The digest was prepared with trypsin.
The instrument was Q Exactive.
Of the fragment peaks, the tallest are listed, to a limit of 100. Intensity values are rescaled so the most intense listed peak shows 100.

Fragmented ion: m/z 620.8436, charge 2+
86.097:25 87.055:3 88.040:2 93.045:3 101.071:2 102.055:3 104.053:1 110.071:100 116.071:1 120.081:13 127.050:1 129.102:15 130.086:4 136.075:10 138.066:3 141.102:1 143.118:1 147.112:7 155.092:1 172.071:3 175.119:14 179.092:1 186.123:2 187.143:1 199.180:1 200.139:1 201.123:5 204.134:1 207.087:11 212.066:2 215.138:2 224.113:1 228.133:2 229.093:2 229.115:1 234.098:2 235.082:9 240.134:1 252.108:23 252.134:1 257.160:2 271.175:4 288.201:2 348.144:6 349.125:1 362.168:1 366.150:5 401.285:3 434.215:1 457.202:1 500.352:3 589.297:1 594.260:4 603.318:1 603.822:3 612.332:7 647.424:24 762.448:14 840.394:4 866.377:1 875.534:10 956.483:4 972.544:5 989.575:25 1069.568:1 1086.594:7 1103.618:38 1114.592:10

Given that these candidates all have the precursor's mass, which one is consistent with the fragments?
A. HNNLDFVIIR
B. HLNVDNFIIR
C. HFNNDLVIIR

Answer: A
Number of matched b and y ions: 13 for A, 5 for B and 6 for C.

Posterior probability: 0.99
Fragment assignments:
* 175.119 = y1 +R
* 288.201 = y2 +I
* 401.285 = y3 +I
* 500.352 = y4 +V
* 647.424 = y5 +F
* 762.448 = y6 +D
* 875.534 = y7 +L
* 989.575 = y8 +N
* 1103.618 = y9 +N
* 252.108 = b2 +HN
* 366.150 = b3 +N
* 594.260 = b5 +LD
* 840.394 = b7 +FV
* 271.175 = y2-NH3
* 972.544 = y8-NH3
* 1086.594 = y9-NH3
* 234.098 = b2-H2O
* 235.082 = b2-NH3
* 348.144 = b3-H2O
* 349.125 = b3-NH3
* 362.168 = b6-H2O++
* 224.113 = a2
* 612.332 = parent-NH3++
* 200.139 = int NL-CO
* 228.133 = int NL
* 229.093 = int NN
* 457.202 = int NNLD
* 86.097 = imm(L/I)
* 87.055 = imm(N)
* 88.040 = imm(D)
* 110.071 = imm(H)
* 120.081 = imm(F)